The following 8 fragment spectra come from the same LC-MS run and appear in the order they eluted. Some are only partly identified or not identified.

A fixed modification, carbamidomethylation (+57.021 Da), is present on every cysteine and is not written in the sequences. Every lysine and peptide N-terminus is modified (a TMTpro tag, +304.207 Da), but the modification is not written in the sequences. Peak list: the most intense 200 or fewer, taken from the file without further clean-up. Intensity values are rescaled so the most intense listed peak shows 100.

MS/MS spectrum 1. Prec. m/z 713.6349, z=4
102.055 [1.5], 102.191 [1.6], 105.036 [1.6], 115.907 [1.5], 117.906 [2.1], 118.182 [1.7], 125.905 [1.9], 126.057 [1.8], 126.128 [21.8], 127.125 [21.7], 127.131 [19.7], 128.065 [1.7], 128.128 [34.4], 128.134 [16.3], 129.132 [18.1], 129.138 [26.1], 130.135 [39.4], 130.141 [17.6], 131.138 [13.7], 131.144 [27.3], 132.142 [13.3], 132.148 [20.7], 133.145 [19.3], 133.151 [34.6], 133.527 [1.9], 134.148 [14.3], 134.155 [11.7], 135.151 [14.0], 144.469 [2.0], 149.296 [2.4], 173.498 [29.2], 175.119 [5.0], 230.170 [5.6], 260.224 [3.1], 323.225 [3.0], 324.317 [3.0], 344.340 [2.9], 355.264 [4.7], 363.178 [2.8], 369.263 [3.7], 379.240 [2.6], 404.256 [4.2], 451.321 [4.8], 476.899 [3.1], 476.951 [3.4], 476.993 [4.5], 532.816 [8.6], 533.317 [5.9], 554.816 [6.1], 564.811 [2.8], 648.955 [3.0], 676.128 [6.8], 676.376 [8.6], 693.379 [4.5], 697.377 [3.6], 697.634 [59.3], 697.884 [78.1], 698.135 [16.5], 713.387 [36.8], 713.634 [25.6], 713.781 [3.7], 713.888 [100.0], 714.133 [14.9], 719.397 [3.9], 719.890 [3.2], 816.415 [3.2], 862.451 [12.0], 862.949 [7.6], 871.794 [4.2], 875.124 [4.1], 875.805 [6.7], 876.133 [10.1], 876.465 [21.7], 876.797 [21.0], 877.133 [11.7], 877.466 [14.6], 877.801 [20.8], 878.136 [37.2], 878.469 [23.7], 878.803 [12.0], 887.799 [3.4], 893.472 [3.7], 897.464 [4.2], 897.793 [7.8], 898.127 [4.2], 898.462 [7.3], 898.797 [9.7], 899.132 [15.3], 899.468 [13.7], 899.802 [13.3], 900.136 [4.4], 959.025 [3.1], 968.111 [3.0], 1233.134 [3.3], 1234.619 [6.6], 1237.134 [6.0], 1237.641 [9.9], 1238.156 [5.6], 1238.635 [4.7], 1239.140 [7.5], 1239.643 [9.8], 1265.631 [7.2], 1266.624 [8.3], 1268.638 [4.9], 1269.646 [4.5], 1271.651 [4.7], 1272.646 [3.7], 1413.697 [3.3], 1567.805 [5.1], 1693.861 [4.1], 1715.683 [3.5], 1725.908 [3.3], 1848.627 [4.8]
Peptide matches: {"KM(+15.99)EDGVGCLETAEEAKR": "90%"}
Modified residues: oxidation on M2; Elemental formula: C101[13C]21H206N26[15N]6O40S2; Theoretical neutral mass: 2850.5037 Da; Intensity explained: 47%; Cleavages seen: 6 of 16; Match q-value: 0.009; Source protein: Myosin-9 (Myh9, Q8VDD5); Location: 1372-1388; Precursor neutral mass: 2850.510 Da
Fragment annotation: 697.884 [parent-CH4SO^4+i], 697.634 [parent-CH4SO^4], 130.135 [reporter], 133.151 [reporter], 128.128 [reporter], 131.144 [reporter], 129.138 [reporter], 713.634 [parent^4], 126.128 [reporter], 127.125 [reporter], 132.148 [reporter], 127.131 [reporter], 133.145 [reporter], 129.132 [reporter], 130.141 [reporter], 698.135 [parent-CH4SO^4+2i], 128.134 [reporter], 134.148 [reporter], 135.151 [reporter], 131.138 [reporter], 132.142 [reporter], 862.451 [y13^2], 134.155 [reporter], 862.949 [y13^2+i], 554.816 [y7^2], 1567.805 [y11], 175.119 [y1], 404.256 [y4^2], 369.263 [b1^2], 1725.908 [b10-H2O], 564.811 [b4^2], 102.055 [imm. E]

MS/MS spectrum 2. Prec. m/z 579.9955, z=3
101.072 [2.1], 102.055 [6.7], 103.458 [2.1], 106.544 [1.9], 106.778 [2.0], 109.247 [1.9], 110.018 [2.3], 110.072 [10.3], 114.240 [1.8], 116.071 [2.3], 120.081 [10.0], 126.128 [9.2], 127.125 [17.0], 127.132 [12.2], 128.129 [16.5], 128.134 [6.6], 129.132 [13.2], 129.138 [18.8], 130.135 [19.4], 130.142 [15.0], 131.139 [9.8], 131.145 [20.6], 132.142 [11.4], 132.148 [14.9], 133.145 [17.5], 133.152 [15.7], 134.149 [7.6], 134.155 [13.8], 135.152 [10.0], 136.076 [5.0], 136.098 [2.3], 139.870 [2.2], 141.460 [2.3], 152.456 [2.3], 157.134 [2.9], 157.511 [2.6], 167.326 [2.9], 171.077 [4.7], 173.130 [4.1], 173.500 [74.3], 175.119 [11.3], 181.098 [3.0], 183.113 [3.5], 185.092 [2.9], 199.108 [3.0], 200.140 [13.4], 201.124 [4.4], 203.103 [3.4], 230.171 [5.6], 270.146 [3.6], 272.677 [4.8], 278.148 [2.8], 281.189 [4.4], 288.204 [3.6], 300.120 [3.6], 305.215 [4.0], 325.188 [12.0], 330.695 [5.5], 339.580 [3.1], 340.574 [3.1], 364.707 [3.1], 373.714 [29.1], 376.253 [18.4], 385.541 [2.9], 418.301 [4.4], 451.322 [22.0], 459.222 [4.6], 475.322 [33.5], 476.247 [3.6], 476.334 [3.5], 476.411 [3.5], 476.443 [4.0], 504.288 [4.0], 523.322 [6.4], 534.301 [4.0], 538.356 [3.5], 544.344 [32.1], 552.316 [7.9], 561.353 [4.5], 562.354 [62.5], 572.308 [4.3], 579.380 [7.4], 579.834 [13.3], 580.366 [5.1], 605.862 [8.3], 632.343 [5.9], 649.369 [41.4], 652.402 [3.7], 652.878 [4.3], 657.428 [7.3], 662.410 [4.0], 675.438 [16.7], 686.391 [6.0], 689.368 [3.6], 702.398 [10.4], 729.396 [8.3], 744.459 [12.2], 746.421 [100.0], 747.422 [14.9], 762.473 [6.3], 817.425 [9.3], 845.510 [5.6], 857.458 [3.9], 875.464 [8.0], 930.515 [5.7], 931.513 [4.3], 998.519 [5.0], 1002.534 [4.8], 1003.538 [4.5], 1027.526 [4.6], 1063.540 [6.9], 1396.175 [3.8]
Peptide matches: {"AVSISTEPPTYLR": "99%"}
Modified residues: only the fixed ones; Elemental formula: C72[13C]7H129N17[15N]2O24; Theoretical neutral mass: 1736.9633 Da; Intensity explained: 67%; Cleavages seen: 11 of 12; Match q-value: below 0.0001; Source protein: SWI/SNF-related matrix-associated actin-dependent regulator of chromatin subfamily B member 1 (Smarcb1, Q9Z0H3); Location: 109-121; Precursor neutral mass: 1736.965 Da
Fragment annotation: 746.421 [y6], 562.354 [b3], 649.369 [y5], 475.322 [b2], 544.344 [b3-H2O], 373.714 [y6^2], 131.145 [reporter], 130.135 [reporter], 129.138 [reporter], 376.253 [b1], 133.145 [reporter], 127.125 [reporter], 675.438 [b4], 128.129 [reporter], 133.152 [reporter], 130.142 [reporter], 132.148 [reporter], 747.422 [y6+i], 134.155 [reporter], 129.132 [reporter], 744.459 [b5-H2O], 127.132 [reporter], 325.188 [y5^2], 132.142 [reporter], 175.119 [y1], 135.152 [reporter], 131.139 [reporter], 126.128 [reporter], 729.396 [y6-NH3], 875.464 [y7], 552.316 [y4], 134.149 [reporter], 657.428 [b4-H2O], 1063.540 [y9], 102.055 [imm. E], 128.134 [reporter], 762.473 [b5], 845.510 [b6-H2O], 136.076 [imm. Y], 459.222 [PPTY internal], 201.124 [SI internal], 572.308 [PPTYL internal], 173.130 [SI-CO internal], 305.215 [tag ion], 534.301 [y4-H2O], 857.458 [y7-H2O], 288.204 [y2], 183.113 [SI-H2O internal], 364.707 [y6-H2O^2], 199.108 [PT internal], 181.098 [PT-H2O internal]

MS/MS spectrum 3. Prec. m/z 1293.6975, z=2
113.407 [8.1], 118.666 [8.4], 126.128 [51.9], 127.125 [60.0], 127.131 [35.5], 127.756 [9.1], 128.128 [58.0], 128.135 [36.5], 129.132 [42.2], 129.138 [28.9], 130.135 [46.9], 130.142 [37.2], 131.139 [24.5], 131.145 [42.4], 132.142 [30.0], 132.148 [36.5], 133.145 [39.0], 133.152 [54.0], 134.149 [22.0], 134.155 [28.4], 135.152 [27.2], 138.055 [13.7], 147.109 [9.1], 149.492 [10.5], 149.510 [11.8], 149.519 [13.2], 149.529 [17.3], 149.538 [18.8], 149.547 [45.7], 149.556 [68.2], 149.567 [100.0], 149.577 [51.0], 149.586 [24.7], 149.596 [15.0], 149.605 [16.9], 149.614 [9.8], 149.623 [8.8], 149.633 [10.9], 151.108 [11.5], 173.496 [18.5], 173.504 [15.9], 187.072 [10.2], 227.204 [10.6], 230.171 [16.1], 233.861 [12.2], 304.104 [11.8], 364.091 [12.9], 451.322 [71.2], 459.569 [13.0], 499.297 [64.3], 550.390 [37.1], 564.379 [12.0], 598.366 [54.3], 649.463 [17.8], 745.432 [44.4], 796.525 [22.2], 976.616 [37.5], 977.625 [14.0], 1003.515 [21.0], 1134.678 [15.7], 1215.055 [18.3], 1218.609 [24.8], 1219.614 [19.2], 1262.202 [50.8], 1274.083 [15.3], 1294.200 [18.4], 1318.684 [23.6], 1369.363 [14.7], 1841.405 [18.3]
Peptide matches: {"GHVFEESQVAGTPM(+15.99)FVVK": "99%"}
Modified residues: oxidation on M14; Elemental formula: C105[13C]14H186N24[15N]4O33S; Theoretical neutral mass: 2585.3809 Da; Intensity explained: 59%; Cleavages seen: 9 of 17; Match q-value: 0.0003; Source protein: Elongation factor 2 (Eef2, P58252); Location: 768-785; Precursor neutral mass: 2585.380 Da
Fragment annotation: 451.322 [y1], 499.297 [b2], 127.125 [reporter], 128.128 [reporter], 598.366 [b3], 133.152 [reporter], 126.128 [reporter], 130.135 [reporter], 745.432 [b4], 131.145 [reporter], 129.132 [reporter], 133.145 [reporter], 976.616 [y6-CH4SO], 130.142 [reporter], 550.390 [y2], 128.135 [reporter], 132.148 [reporter], 127.131 [reporter], 132.142 [reporter], 129.138 [reporter], 134.155 [reporter], 135.152 [reporter], 1218.609 [b8], 131.139 [reporter], 796.525 [y4], 134.149 [reporter], 1003.515 [b6], 1219.614 [b8+i], 649.463 [y3], 977.625 [y6-CH4SO+i]

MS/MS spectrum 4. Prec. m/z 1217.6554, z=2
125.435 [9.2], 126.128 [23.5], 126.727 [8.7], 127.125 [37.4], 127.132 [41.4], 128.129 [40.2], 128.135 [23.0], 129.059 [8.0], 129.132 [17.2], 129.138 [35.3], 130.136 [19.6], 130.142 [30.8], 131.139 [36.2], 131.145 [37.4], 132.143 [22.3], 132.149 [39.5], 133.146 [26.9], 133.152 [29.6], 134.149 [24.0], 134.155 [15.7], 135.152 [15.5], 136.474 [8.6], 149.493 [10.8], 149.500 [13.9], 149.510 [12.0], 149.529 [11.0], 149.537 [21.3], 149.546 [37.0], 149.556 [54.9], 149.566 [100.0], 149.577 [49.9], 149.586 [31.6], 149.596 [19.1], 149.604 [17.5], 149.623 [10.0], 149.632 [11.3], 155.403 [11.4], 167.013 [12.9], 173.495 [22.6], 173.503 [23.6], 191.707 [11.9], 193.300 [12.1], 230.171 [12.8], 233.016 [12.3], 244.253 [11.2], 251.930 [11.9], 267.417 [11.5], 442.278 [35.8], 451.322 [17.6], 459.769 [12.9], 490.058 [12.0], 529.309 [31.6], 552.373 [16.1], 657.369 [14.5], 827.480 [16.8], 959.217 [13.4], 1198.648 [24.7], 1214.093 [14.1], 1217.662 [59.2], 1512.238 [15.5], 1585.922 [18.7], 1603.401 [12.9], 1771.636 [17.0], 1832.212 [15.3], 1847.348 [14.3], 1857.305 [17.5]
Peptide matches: {"HSQAVEELADQLEQTK": "90%"}
Modified residues: only the fixed ones; Elemental formula: C92[13C]14H174N24[15N]4O36; Theoretical neutral mass: 2433.2997 Da; Intensity explained: 49%; Cleavages seen: 7 of 15; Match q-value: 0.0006; Source protein: Myosin-9 (Myh9, Q8VDD5); Location: 1194-1209; Precursor neutral mass: 2433.296 Da
Fragment annotation: 1217.662 [parent^2], 127.132 [reporter], 128.129 [reporter], 132.149 [reporter], 131.145 [reporter], 127.125 [reporter], 131.139 [reporter], 442.278 [b1], 129.138 [reporter], 529.309 [b2], 130.142 [reporter], 133.152 [reporter], 133.146 [reporter], 1198.648 [b8], 134.149 [reporter], 126.128 [reporter], 128.135 [reporter], 132.143 [reporter], 130.136 [reporter], 451.322 [y1], 129.132 [reporter], 827.480 [b5], 552.373 [y2], 134.155 [reporter], 135.152 [reporter], 657.369 [b3]

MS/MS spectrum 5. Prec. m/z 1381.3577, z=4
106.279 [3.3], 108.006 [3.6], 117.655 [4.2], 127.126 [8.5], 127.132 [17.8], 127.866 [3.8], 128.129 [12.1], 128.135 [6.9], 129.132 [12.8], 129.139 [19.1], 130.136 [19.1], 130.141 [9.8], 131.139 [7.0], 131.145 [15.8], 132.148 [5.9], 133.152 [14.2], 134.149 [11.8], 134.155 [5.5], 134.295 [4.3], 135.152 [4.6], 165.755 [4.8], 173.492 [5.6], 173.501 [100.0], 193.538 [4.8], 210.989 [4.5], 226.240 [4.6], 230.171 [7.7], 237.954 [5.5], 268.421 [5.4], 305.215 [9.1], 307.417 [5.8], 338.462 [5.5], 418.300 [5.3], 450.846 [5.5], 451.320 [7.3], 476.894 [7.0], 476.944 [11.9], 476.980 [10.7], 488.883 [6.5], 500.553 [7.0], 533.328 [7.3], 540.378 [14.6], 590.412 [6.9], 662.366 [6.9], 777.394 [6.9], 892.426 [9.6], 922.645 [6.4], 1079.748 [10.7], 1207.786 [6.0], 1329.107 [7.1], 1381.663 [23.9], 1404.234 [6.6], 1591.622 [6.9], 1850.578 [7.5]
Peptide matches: {"LDEDDEDDDEDDEDDEDDDDDDFDEEETEEKVPVKK": "60%"}
Precursor neutral mass: 5521.402 Da
Fragment annotation: 129.139 [reporter], 130.136 [reporter], 127.132 [reporter], 131.145 [reporter], 540.378 [y4^2], 133.152 [reporter], 129.132 [reporter], 128.129 [reporter], 134.149 [reporter], 1079.748 [y4], 130.141 [reporter], 892.426 [b5], 305.215 [tag ion], 127.126 [reporter], 533.328 [b2], 451.320 [y1], 131.139 [reporter], 128.135 [reporter], 662.366 [b3], 777.394 [b4], 132.148 [reporter], 134.155 [reporter], 418.300 [b1], 135.152 [reporter]

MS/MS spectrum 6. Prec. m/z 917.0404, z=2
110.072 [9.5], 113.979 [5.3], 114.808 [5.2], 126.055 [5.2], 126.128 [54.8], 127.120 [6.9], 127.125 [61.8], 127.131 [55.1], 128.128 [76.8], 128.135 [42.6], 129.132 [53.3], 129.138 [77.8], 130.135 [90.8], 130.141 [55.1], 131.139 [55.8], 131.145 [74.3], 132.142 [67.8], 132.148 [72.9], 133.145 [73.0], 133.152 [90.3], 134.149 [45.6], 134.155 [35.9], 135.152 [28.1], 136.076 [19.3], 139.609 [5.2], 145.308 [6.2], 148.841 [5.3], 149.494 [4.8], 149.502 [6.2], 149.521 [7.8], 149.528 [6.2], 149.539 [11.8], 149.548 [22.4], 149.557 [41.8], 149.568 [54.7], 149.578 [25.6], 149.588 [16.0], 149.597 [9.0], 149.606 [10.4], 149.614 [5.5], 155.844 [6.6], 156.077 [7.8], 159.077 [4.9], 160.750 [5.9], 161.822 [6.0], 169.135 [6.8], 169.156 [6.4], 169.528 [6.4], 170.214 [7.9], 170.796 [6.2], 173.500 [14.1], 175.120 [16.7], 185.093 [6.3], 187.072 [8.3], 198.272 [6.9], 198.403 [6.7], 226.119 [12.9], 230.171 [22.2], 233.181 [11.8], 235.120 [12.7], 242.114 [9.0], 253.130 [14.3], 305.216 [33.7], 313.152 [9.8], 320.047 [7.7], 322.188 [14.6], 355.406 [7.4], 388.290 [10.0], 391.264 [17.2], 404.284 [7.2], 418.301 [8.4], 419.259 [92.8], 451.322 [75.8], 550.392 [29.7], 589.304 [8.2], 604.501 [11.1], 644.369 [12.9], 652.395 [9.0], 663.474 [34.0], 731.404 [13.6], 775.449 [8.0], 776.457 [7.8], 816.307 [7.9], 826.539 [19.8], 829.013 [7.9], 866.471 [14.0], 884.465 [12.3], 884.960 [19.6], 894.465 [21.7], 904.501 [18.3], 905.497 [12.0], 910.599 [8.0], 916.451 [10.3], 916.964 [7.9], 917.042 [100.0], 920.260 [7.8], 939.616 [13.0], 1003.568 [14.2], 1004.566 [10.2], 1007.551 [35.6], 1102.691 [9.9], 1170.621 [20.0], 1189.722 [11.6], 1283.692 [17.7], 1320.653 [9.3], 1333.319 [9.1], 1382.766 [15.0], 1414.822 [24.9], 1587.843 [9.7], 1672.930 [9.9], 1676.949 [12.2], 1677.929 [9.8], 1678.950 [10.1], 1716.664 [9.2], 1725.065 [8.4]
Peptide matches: {"NPQSYLYLVK": "99%"}
Modified residues: only the fixed ones; Elemental formula: C74[13C]14H139N15[15N]4O22; Theoretical neutral mass: 1832.0693 Da; Intensity explained: 69%; Cleavages seen: 8 of 9; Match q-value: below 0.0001; Source protein: Unconventional myosin-Ic (Myo1c, Q9WTI7); Location: 260-269; Precursor neutral mass: 1832.066 Da
Fragment annotation: 917.042 [parent^2], 419.259 [b1], 130.135 [reporter], 133.152 [reporter], 129.138 [reporter], 128.128 [reporter], 451.322 [y1], 131.145 [reporter], 133.145 [reporter], 132.148 [reporter], 132.142 [reporter], 127.125 [reporter], 131.139 [reporter], 127.131 [reporter], 130.141 [reporter], 126.128 [reporter], 129.132 [reporter], 134.149 [reporter], 128.135 [reporter], 134.155 [reporter], 1007.551 [b6], 663.474 [y3], 305.216 [tag ion], 550.392 [y2], 135.152 [reporter], 1414.822 [y9], 894.465 [b5], 1170.621 [b7], 826.539 [y4], 136.076 [imm. Y], 1283.692 [b8], 391.264 [a1], 1382.766 [b9], 866.471 [a5], 731.404 [b4], 939.616 [y5], 644.369 [b3], 1189.722 [y7], 1102.691 [y6], 313.152 [PQS internal], 589.304 [PQSYL internal], 127.120 [reporter]

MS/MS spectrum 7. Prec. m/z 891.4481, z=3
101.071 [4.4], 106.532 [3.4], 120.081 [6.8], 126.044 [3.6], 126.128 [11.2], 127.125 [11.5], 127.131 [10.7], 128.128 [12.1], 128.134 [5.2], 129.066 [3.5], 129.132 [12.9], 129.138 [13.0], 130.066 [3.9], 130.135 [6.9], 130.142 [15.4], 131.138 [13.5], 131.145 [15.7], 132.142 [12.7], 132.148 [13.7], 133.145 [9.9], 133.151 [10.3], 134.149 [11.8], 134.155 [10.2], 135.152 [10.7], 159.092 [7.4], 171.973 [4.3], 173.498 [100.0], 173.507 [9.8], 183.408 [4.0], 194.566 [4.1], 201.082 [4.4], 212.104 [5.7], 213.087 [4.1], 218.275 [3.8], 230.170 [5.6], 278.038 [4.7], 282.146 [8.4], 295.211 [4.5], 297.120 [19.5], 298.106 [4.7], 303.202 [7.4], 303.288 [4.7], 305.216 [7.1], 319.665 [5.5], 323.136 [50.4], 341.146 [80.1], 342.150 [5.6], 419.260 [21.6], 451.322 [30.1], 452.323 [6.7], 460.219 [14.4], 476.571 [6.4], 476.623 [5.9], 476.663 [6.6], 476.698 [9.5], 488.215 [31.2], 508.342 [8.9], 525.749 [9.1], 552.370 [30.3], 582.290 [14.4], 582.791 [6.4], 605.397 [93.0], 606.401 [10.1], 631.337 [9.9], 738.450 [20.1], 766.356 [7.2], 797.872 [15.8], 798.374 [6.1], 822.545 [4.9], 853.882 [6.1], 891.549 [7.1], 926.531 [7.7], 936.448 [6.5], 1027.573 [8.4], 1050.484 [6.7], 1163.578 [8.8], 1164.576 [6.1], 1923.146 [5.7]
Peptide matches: {"NPDGTM(+15.99)NLMNWECAIPGK": "90%"}
Modified residues: oxidation on M6; Elemental formula: C102[13C]14H184N26[15N]4O35S3; Theoretical neutral mass: 2671.3054 Da; Intensity explained: 43%; Cleavages seen: 8 of 17; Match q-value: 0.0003; Source protein: SUMO-conjugating enzyme UBC9 (Ube2i, P63280); Location: 31-48; Precursor neutral mass: 2671.322 Da
Fragment annotation: 605.397 [y3], 451.322 [y1], 419.260 [b1], 131.145 [reporter], 130.142 [reporter], 132.148 [reporter], 131.138 [reporter], 129.138 [reporter], 129.132 [reporter], 132.142 [reporter], 128.128 [reporter], 134.149 [reporter], 127.125 [reporter], 126.128 [reporter], 127.131 [reporter], 135.152 [reporter], 133.151 [reporter], 134.155 [reporter], 606.401 [y3+i], 631.337 [b3], 133.145 [reporter], 508.342 [y2], 1163.578 [b8], 159.092 [imm. W], 303.202 [y3^2], 305.216 [tag ion], 130.135 [reporter], 1050.484 [b7], 452.323 [y1+i], 936.448 [b6], 1164.576 [b8+i], 128.134 [reporter]

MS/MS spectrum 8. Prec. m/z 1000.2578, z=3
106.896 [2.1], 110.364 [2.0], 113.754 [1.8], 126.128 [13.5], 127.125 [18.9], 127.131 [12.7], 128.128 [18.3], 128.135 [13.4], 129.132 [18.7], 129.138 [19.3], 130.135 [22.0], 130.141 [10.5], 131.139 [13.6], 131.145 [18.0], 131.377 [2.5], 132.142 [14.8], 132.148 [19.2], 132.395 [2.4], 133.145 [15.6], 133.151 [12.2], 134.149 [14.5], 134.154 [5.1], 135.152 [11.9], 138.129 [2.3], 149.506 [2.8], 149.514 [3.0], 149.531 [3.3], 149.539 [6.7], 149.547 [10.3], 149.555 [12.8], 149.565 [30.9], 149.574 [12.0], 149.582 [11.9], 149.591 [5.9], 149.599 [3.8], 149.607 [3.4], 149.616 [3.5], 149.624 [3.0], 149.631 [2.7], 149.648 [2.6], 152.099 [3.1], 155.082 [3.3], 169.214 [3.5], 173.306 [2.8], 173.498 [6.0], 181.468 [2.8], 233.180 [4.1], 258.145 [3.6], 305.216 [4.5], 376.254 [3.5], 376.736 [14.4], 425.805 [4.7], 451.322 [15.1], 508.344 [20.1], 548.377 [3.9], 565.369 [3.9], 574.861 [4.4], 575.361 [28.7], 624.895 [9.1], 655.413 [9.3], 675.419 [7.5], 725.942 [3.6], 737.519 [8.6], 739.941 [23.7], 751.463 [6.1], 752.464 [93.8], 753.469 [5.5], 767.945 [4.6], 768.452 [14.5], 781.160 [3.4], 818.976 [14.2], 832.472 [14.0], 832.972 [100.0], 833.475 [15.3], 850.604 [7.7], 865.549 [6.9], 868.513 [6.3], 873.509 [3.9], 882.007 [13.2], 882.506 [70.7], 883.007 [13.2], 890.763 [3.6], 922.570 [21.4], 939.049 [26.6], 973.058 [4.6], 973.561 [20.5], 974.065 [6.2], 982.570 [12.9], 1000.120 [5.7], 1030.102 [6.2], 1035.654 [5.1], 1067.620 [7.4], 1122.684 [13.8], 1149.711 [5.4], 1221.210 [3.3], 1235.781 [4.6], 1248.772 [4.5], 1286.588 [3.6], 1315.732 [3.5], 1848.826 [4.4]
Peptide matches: {"KLPSDVTEGEVISLGLPFGK": "99%"}
Modified residues: only the fixed ones; Elemental formula: C119[13C]21H231N25[15N]6O39; Theoretical neutral mass: 2997.7572 Da; Intensity explained: 76%; Cleavages seen: 17 of 19; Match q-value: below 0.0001; Source protein: Polypyrimidine tract-binding protein 1 (Ptbp1, P17225); Location: 64-83; Precursor neutral mass: 2997.752 Da
Fragment annotation: 832.972 [b10^2], 752.464 [y4], 882.506 [b11^2], 575.361 [b5^2], 939.049 [b12^2], 739.941 [b8^2], 130.135 [reporter], 922.570 [y6], 973.561 [b13-H2O^2], 508.344 [y2], 129.138 [reporter], 132.148 [reporter], 127.125 [reporter], 129.132 [reporter], 128.128 [reporter], 131.145 [reporter], 133.145 [reporter], 833.475 [b10^2+i], 451.322 [y1], 132.142 [reporter], 134.149 [reporter], 768.452 [b9^2], 376.736 [y4^2], 1122.684 [y8], 131.139 [reporter], 126.128 [reporter], 128.135 [reporter], 883.007 [b11^2+i], 982.570 [b13^2], 127.131 [reporter], 133.151 [reporter], 135.152 [reporter], 130.141 [reporter], 655.413 [y3], 624.895 [b6^2], 737.519 [b1], 850.604 [b2], 675.419 [b7^2], 1067.620 [b15^2], 865.549 [y5], 1030.102 [b14-H2O^2], 974.065 [b13-H2O^2+i], 753.469 [y4+i], 1149.711 [b5], 134.154 [reporter], 1035.654 [y7], 425.805 [b2^2], 1235.781 [y9], 305.216 [tag ion], 873.509 [b11-H2O^2], 258.145 [SLG internal]

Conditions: The origin of the sample is Mus musculus. For digestion, trypsin was used. Instrument: Orbitrap Fusion; fragmentation: HCD.